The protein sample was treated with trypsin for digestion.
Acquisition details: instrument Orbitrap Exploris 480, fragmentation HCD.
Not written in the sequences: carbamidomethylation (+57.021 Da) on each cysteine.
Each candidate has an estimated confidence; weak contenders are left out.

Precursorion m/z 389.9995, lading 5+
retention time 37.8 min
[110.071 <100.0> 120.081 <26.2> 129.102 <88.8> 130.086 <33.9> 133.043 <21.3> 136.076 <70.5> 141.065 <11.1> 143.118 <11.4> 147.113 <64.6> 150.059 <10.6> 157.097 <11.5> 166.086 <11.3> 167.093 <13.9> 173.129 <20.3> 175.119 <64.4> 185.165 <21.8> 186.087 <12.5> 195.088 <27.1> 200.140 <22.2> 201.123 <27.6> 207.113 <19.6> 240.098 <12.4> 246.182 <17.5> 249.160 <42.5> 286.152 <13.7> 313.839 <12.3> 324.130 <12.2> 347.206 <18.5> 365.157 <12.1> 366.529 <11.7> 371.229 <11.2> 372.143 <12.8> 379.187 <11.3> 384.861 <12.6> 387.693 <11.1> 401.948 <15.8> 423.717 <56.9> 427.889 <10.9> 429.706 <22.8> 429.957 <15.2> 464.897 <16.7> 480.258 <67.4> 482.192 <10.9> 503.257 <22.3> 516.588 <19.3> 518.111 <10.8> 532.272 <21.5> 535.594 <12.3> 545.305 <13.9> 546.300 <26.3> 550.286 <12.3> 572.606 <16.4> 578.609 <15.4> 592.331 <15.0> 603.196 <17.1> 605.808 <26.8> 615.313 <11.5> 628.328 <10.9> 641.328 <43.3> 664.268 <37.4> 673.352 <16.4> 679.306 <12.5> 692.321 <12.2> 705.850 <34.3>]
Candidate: IVEGHEAGGHLGTERPMR
Posterior probability: 99%
Precursor mass error: +1.2 ppm; Intensity explained: 33%; Backbone bonds with an ion: 9 of 17; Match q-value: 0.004; Peptide ends: one end was not made by the enzyme
Peak assignments:
175.119 → y1
423.717 → y7(2+)
480.258 → y8(2+)
605.808 → y11(2+)
641.328 → y12(2+)
427.889 → y12(3+)
705.850 → y13(2+)
516.588 → y14(3+)
535.594 → y15(3+)
578.609 → y16(3+)
185.165 → a2
186.087 → internal-AGG
324.130 → internal-EGH
110.071 → immonium H